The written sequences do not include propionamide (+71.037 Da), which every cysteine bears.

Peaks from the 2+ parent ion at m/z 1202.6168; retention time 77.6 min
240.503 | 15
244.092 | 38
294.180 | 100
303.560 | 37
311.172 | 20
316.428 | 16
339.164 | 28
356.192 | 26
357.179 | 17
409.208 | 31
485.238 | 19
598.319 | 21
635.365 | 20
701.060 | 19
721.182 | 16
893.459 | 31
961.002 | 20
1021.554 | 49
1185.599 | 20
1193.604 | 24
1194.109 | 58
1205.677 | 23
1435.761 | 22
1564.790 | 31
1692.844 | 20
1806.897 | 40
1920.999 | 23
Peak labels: 294.18 (y2), 409.21 (y3), 635.37 (y5), 893.46 (y7), 1021.55 (y8), 1205.68 (y10), 1435.76 (y12), 1564.79 (y13), 1692.84 (y14), 1806.90 (y15), 244.09 (b2), 357.18 (b3), 485.24 (b4), 598.32 (b5), 339.16 (b3-H2O), 1193.60 (precursor-H2O(2+)), 1194.11 (precursor-NH3(2+)), 356.19 (int. NLQ)
Putative peptide: ENLQLNQETEAIKEELLDFK [confident]
PTMs: none
Molecular formula: C105H170N26O38
Backbone bonds with an ion: 13 of 19
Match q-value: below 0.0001
Source protein: N-acetyltaurine hydrolase (PTER, A6QLJ8)
Protein positions: 69-88

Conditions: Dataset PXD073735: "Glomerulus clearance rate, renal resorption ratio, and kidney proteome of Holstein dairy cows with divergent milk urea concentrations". The analysed material came from Bos taurus. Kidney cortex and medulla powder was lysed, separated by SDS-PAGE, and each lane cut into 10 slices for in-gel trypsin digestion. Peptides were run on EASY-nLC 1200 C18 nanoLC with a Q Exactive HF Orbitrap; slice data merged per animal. The sample: strain: German Holstein; material: kidney cortex and medulla; medium: total mixed ration, 15% crude protein. The digesting enzyme was trypsin. What were the spectra measured on? Q Exactive HF.